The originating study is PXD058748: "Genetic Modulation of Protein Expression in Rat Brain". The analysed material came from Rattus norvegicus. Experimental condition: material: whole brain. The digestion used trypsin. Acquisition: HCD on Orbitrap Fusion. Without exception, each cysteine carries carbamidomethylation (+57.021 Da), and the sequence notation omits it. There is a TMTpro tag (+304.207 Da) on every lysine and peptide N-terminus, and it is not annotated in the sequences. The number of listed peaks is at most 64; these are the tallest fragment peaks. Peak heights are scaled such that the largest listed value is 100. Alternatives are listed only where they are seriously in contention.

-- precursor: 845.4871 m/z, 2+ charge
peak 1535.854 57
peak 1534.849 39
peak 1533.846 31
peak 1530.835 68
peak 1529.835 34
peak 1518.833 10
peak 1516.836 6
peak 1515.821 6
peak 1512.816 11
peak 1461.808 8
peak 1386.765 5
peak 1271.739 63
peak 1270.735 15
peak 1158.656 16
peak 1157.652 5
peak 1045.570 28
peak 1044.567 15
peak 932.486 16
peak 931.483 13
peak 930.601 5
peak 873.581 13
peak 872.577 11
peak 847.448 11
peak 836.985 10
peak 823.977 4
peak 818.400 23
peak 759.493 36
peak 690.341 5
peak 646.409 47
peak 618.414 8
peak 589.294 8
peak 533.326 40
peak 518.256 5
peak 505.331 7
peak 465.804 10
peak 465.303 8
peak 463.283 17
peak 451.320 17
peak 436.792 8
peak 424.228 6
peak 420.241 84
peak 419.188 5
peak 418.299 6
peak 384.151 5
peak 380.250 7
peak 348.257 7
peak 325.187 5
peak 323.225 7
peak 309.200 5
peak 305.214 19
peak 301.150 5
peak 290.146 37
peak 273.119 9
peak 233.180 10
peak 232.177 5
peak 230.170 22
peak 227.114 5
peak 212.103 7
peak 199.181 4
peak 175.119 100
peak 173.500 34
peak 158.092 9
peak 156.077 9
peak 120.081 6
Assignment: DLILLGATAVEDR
Reliability: very strong, 99%
Could also be: none found
Modified residues: only the fixed ones
Formula: C68[13C]7H129N17[15N]2O24
Precursor mass error: -2.2 ppm
Bond coverage: 11 of 12
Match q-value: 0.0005
Precursor neutral mass: 1688.960 Da
Residues the ladder does not order: G6-A7
Labelled peaks:
y1-NH3+: 158.092
y1+: 175.119
y2-NH3+: 273.119
y2+: 290.146
GATA internal: 301.150
whole tag: 305.214
y3+: 419.188
b1+: 420.241
a2+: 505.331
y4+: 518.256
b2+: 533.326
y5+: 589.294
a3+: 618.414
b3+: 646.409
y6+: 690.341
b4+: 759.493
y8+: 818.400
b5+: 872.577
y9+: 931.483
y10+: 1044.567
y11+: 1157.652
y12+: 1270.735